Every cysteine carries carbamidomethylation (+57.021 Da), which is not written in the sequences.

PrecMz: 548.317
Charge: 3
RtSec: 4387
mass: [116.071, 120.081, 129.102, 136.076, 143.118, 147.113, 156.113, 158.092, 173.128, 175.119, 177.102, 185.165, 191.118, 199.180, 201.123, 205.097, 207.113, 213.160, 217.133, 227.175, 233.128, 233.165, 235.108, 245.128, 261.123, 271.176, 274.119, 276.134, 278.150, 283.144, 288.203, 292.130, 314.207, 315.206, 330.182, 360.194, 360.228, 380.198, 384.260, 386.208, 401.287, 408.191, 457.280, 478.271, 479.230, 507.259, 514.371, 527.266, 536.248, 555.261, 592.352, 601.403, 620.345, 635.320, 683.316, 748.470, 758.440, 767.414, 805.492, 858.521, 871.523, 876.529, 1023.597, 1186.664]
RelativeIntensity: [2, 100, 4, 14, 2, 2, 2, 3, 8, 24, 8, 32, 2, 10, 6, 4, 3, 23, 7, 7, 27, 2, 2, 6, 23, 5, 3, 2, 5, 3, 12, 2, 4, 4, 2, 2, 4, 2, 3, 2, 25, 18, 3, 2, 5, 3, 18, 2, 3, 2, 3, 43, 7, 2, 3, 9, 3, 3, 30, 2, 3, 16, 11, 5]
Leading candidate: VLFPYFAGFSLLLR
Confidence in the match: 99%
PTMs: none
Elemental formula: C84H123N17O17
Explained intensity: 91%
Backbone bonds with an ion: 12 of 13
Species: Aliivibrio salmonicida
Precursor neutral mass: 1641.929 Da
Matched peaks:
175.12	y1
288.20	y2
401.29	y3
514.37	y4
601.40	y5
748.47	y6
805.49	y7
876.53	y8
1023.60	y9
1186.66	y10
213.16	b2
360.23	b3
457.28	b4
620.35	b5
767.41	b6
158.09	y1-NH3
271.18	y2-NH3
384.26	y3-NH3
858.52	y8-H2O
185.17	a2
592.35	a5
173.13	internal SL-CO
177.10	internal GF-CO
199.18	internal LL-CO
201.12	internal SL
205.10	internal GF
207.11	internal FS-CO
217.13	internal FP-CO
227.18	internal LL
233.13	internal PY-CO
235.11	internal FS
245.13	internal FP
261.12	internal PY
274.12	internal GFS-H2O
276.13	internal FAG
292.13	internal GFS
314.21	internal SLL
408.19	internal FPY
479.23	internal PYFA
536.25	internal PYFAG
555.26	internal FPYF
683.32	internal PYFAGF
120.08	immonium F
136.08	immonium Y

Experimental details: The sample analysed here came from Aliivibrio salmonicida LFI1238. Experimental condition: strain: LFI1238; medium: minimal medium with 1% beta-chitin as sole carbon source; time: mid-exponential phase. Digestion enzyme: trypsin. Fragmentation: HCD; instrument: Q Exactive.